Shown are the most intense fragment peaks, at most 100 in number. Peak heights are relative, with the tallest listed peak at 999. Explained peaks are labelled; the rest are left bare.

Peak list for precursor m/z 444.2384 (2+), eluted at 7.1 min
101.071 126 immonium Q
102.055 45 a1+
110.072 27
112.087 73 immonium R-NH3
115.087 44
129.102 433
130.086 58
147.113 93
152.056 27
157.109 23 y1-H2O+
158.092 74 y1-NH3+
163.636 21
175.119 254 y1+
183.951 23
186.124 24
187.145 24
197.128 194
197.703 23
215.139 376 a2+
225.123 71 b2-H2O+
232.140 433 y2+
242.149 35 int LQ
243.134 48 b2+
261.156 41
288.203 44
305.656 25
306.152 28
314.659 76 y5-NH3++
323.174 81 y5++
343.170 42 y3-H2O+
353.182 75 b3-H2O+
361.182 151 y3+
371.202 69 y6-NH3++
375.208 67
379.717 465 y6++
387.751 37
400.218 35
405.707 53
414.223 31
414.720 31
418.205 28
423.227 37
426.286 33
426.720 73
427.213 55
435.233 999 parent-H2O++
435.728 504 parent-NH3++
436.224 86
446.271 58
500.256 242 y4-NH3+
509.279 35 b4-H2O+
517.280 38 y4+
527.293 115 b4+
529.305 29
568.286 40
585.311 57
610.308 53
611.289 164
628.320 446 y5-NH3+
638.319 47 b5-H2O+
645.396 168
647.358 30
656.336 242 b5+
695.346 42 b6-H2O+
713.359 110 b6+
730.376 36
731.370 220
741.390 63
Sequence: ELQREGR - 99%
PTMs: none
Chemical formula: C35H62N14O13
Intensity explained: 67%
Cleavages seen: 6 of 6
Species: Akkermansia muciniphila
Order not shown by the fragments: none

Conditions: Taxon: Akkermansia muciniphila ATCC BAA-835. Conditions of this sample: strain: MucT (ATCC BAA-835); material: cells; medium: basal medium; treatment: vehicle control; time: 21 h. Protein cleavage by trypsin. Fragmentation: HCD; instrument: Orbitrap Exploris 480.